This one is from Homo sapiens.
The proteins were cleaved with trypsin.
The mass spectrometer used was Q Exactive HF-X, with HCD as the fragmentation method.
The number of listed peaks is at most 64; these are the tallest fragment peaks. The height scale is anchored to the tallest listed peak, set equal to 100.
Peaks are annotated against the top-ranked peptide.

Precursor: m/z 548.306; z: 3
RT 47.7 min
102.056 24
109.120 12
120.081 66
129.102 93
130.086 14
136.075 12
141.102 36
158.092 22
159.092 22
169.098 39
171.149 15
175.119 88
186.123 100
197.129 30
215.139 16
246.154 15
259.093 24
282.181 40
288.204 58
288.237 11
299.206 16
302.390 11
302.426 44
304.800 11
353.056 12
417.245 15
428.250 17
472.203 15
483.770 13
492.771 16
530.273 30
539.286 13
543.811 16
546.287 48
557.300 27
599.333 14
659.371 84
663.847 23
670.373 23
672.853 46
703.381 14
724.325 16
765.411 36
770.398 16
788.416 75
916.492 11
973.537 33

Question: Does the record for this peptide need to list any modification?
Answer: Yes. Modification list: carbamidomethylation on K2.

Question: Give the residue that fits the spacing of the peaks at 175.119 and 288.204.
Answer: They sit 113.085 apart, and that matches leucine or isoleucine (L/I) (residue mass 113.084).

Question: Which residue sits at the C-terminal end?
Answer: The residue is arginine (R).

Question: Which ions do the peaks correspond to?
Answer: y1 +R 175.119 | y2 +L 288.204 | y3 +E 417.245 | y4 +E 546.287 | y5 +L 659.371 | y6 +E 788.416 | y8 +GK 973.537 | y9²⁺ +I 543.811 | y11²⁺ +EE 672.853 | y12²⁺ +K(cam) 765.411 | b2 +LK(cam) 299.206 | b3 +E 428.250 | b5 +EI 670.373 | b8²⁺ +GKE 492.771 | y1-NH3 158.092 | y6-H2O 770.398 | y11-H2O²⁺ 663.847 | b2-NH3 282.181 | b2-H2O²⁺ 141.102 | b4-H2O 539.286 | b8-H2O²⁺ 483.770 | GK internal 186.123 | EE internal 259.093 | E immonium 102.056

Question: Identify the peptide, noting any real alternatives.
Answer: LK(cam)EEIGKELEELR (0.85); or other (0.15)